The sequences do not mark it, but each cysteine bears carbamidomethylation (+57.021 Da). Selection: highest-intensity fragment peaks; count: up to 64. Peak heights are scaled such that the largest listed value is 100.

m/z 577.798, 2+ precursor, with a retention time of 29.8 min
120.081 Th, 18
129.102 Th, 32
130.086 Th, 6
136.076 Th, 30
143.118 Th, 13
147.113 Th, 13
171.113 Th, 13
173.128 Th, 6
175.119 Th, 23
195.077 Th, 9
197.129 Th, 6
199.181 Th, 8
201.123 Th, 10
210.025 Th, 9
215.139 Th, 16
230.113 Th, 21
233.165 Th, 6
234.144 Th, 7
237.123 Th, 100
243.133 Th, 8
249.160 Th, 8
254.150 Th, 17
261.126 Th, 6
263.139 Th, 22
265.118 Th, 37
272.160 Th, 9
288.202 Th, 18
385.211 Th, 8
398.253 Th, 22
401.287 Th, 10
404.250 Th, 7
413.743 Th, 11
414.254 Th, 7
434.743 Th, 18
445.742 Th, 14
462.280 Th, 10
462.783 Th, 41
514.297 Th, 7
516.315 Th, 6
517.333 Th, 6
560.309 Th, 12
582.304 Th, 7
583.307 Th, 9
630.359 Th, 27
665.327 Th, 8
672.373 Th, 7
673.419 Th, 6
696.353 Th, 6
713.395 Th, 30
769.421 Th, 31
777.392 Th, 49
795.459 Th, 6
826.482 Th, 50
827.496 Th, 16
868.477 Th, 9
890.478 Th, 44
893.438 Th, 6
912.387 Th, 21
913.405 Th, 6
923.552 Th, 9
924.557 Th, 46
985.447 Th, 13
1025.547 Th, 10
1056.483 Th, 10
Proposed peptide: TYIM(ox)NDIIR, 0.99
Formula: C50H83N13O16S
Share of listed intensity explained: 42%
Bonds covered: 7 of 8
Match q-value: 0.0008
Organism: Stylophora pistillata
Peak assignments: 237.123 = a2+, 826.482 = y7-CH4SO+, 777.392 = y6+, 890.478 = y7+, 265.118 = b2+, 713.395 = y6-CH4SO+, 136.076 = Y immonium, 630.359 = y5+, 175.119 = y1+, 288.202 = y2+, 445.742 = y7++, 413.743 = y7-CH4SO++, 401.287 = y3+, 516.315 = y4+

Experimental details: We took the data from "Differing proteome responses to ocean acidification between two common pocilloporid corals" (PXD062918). The origin of the sample is Stylophora pistillata. The sample: material: whole body tissue; treatment: seawater pCO2 ~940 ppm; time: 62 days; medium: seawater at 28 C; method: Q Exactive HF, label-free. Digest: trypsin. Peptide fragmentation: HCD.